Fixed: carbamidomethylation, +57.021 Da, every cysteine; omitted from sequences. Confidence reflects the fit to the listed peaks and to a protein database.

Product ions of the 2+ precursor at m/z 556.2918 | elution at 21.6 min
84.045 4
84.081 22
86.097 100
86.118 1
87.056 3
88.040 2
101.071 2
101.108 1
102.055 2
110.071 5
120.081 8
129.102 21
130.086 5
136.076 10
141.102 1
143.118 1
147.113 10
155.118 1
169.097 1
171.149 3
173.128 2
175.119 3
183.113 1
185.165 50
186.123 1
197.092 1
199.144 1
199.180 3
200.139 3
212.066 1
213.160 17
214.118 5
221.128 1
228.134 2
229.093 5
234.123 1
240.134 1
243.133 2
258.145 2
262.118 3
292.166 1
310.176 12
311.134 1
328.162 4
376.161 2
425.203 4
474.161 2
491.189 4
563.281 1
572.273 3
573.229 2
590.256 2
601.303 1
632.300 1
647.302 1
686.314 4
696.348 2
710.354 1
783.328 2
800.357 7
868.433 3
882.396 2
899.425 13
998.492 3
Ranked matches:
- IVVNNFDYK (confidence 0.99)
Modifications: none
Chemical formula: C52H78N12O15
Mass error: -1.7 ppm
Source protein: Ubiquitin carboxyl-terminal hydrolase 1, putative (PF3D7_0104300, Q8I296)
Residues: 3410-3418
Observed mass: 1110.569 Da
Matched peaks:
mz,ion
84.081,imm. K-NH3
86.097,imm. L/I
87.056,imm. N
88.040,imm. D
101.108,imm. K
120.081,imm. F
129.102,y_1-H2O+
130.086,y_1-NH3+
136.076,imm. Y
147.113,y_1+
171.149,internal-VV-CO
185.165,a_2+
186.123,internal-VN-CO
199.144,internal-VV
213.160,b_2+
214.118,internal-VN
229.093,internal-NN
234.123,internal-NF-CO
262.118,internal-NF
292.166,y_2-H2O+
310.176,y_2+
328.162,internal-VNN
376.161,internal-NNF
425.203,y_3+
491.189,internal-NNFD
572.273,y_4+
686.314,y_5+
783.328,y_6-NH3+
800.357,y_6+
882.396,y_7-NH3+
899.425,y_7+
998.492,y_8+

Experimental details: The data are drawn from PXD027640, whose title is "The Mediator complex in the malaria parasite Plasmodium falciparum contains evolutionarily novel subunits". Sample: Plasmodium falciparum 3D7. enzyme=trypsin. Mass spectrometer used: Q Exactive.